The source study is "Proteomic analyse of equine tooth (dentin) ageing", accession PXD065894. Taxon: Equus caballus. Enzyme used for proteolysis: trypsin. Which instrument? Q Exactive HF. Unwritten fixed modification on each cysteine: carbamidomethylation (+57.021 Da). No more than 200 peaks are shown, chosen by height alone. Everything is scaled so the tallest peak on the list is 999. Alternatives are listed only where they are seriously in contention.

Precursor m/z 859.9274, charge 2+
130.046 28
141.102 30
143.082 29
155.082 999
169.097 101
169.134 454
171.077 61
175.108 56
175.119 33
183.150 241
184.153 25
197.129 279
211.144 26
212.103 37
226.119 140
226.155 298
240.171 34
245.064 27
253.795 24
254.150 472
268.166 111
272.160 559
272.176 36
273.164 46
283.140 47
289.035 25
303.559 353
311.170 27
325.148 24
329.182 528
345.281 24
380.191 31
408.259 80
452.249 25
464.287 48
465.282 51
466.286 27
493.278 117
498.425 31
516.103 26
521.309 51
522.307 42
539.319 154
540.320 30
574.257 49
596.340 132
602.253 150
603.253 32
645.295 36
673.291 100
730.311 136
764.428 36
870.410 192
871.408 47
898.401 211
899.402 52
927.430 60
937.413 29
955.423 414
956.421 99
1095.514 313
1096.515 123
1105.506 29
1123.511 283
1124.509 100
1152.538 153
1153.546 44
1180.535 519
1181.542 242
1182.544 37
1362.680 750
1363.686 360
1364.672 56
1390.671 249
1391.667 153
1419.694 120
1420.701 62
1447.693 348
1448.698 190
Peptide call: SGDRGEAGPAGPAGPIGPVG
Estimated confidence: 0.99
Elemental formula: C72H115N23O26; Mass error: +1.1 ppm; Organism: Equus caballus; Residues the ladder does not order: S1-E6, P9-A10, P12-A13, P15-I16, V19-G20
Explained peaks: 175.11 y2, 226.12 int AGP, 254.15 y3-H2O, 268.17 int GPI, 272.16 y3, 273.16 y3 M+1, 283.14 int GPAG, 311.17 y4-H2O, 329.18 y4, 464.29 int PIGPV, 493.28 int PAGPIG, 539.32 y6, 540.32 y6 M+1, 574.26 a6, 596.34 y7, 602.25 b6, 603.25 b6 M+1, 645.30 a7, 673.29 b7, 730.31 b8, 764.43 y9, 870.41 a10, 871.41 a10 M+1, 898.40 b10, 899.40 b10 M+1, 927.43 a11, 937.41 b11-H2O, 955.42 b11, 956.42 b11 M+1, 1095.51 a13, 1096.52 a13 M+1, 1105.51 b13-H2O, 1123.51 b13, 1124.51 b13 M+1, 1152.54 a14, 1153.55 a14 M+1, 1180.54 b14, 1181.54 b14 M+1, 1182.54 b14 M+2, 1362.68 a16, 1363.69 a16 M+1, 1390.67 b16, 1391.67 b16 M+1, 1419.69 a17, 1420.70 a17 M+1, 1447.69 b17, 1448.70 b17 M+1